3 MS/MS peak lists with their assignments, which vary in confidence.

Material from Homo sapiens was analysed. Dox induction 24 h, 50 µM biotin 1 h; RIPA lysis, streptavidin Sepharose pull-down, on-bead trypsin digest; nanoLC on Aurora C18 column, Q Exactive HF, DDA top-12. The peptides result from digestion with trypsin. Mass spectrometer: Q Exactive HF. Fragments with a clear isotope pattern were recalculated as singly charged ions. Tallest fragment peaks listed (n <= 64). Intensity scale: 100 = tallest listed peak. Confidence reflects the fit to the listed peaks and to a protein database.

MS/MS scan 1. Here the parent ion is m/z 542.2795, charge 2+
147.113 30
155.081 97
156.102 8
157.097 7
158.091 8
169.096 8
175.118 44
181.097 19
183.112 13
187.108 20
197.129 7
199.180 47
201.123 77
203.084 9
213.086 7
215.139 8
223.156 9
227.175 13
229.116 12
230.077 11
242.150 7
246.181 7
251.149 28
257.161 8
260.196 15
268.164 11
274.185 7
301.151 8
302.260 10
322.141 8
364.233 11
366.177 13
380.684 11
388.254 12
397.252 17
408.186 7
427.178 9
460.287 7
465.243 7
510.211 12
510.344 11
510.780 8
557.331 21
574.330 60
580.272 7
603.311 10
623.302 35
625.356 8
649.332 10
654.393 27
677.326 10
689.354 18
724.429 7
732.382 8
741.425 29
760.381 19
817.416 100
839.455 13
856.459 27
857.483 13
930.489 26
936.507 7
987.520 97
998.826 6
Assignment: M(ox)PDVDLHLK (confidence 90%)
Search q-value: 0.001; Species: Homo sapiens; Specificity: one end was not made by the enzyme; Residues the ladder does not order: none
Matched peaks: b6-CH4SO 623.302 | y1 147.113 | b2-CH4SO 181.097 | y3 397.252 | y2 260.196 | y7 839.455 | y4 510.344 | y5 625.356 | y6 724.429 | y8 936.507

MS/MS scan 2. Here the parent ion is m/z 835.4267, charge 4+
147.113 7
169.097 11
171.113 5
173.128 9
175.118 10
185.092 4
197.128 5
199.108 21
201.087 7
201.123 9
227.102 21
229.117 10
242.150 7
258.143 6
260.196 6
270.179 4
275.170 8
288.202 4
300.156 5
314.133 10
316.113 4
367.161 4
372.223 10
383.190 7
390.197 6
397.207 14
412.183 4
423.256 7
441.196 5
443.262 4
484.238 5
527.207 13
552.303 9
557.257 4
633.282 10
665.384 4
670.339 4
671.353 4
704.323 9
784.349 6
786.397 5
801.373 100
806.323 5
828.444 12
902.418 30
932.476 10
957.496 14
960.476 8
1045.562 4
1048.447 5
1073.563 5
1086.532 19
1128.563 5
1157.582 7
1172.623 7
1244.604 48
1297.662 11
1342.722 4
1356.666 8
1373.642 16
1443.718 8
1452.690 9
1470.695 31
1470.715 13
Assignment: LDLKGPKTDVM(ox)APDVEVSQPSVEVDVEAPGAK picked at isotope +2 (confidence 50%) or LDLKGPKTDVM(ox)APDVEVSQ(deam)PSVEVDVEAPGAK picked at isotope +1 (confidence 5%)
Matched peaks (top candidate): y13 1297.662 | b2 229.117 | y4 372.223 | a2 201.123 | y3 275.170 | y1 147.113 | y3-NH3 258.143 | y8 786.397 | y5 443.262

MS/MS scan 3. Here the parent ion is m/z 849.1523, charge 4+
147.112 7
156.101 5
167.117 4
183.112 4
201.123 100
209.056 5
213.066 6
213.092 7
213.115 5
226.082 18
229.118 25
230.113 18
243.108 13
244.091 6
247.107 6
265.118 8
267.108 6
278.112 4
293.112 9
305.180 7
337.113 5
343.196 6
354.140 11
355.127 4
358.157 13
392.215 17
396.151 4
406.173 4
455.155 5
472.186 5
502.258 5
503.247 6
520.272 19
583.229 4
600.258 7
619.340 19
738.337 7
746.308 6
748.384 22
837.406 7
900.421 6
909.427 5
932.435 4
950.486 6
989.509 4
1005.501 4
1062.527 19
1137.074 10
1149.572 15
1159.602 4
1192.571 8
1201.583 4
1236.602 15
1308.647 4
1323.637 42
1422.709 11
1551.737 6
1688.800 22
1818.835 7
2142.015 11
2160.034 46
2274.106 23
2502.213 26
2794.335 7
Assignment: DIENQYETQITQIEHEVSSSGQEVQSSAKE (confidence 90%)
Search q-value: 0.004; Species: Homo sapiens; Specificity: one end was not made by the enzyme; Residues the ladder does not order: D1-I2, N4-Q5, Y6-E7, T8-Q9, T11-I13, Q22-E23, V24-E30
Matched peaks: a2 201.123 | y20 2160.034 | y13 1323.637 | y23 2502.213 | b2 229.118 | y7 748.384 | y16 1688.800 | y10 1062.527 | y12 1236.602 | y11 1149.572 | b3 358.157 | y14 1422.709 | y20-H2O 2142.015 | y21^2+ 1137.074 | y22-NH3^2+ 1192.571 | y25 2794.335 | b5 600.258 | y15 1551.737 | b6-NH3 746.308 | y17-H2O^2+ 900.421 | y9^2+ 503.247 | y17^2+ 909.427 | y9 1005.501 | b5-NH3 583.229